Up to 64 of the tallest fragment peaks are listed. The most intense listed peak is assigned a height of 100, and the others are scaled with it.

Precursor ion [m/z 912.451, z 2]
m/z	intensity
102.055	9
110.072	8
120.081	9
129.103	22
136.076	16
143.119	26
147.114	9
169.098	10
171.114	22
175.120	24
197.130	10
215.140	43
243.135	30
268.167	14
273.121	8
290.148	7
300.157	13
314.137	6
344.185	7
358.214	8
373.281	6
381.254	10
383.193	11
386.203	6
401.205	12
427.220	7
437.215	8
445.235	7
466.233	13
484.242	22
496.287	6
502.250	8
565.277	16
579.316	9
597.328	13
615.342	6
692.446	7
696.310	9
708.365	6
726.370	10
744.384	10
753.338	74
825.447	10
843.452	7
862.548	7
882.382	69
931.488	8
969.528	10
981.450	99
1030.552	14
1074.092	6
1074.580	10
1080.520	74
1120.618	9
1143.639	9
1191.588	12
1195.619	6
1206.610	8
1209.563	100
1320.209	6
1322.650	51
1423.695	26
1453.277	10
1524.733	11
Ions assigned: 175.120: y1 +R; 290.148: y2 +D; 437.215: y3 +F; 565.277: y4 +Q; 696.310: y5 +M; 753.338: y6 +G; 882.382: y7 +E; 981.450: y8 +V; 1080.520: y9 +V; 1209.563: y10 +E; 1322.650: y11 +L; 1423.695: y12 +T; 1524.733: y13 +T; 171.114: b2 +GL; 300.157: b3 +E; 401.205: b4 +T; 502.250: b5 +T; 615.342: b6 +L; 744.384: b7 +E; 843.452: b8 +V; 273.121: y2-NH3; 383.193: b4-H2O; 484.242: b5-H2O; 597.328: b6-H2O; 726.370: b7-H2O; 825.447: b8-H2O; 143.119: a2; 197.130: internal TL-H2O; 215.140: internal TL; 243.135: internal LE; 344.185: internal LET; 102.055: immonium E; 120.081: immonium F
Sequences that fit:
1. GLETTLEVVEGMQFDR: 99%
Formula: C78H126N20O28S
Theoretical neutral mass: 1822.8771 Da
Intensity explained: 75%
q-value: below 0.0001
Protein: Chaperonin GroEL (groEL, Q72AL6)
Residues: 182-197
Taxon: Nitratidesulfovibrio vulgaris
Neutral mass: 1822.887 Da
Order taken from the database: G1-L2

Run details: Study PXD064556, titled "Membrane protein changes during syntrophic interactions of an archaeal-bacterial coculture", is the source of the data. Species in the dataset: Nitratidesulfovibrio vulgaris str. Hildenborough and Methanococcus maripaludis S2. Recorded for this sample: material: whole cells; medium: CCMA medium, anaerobic, 37 °C; time: stationary phase. The enzyme used for digestion was trypsin. The instrument in this experiment was Orbitrap Exploris 480; ions were fragmented by HCD.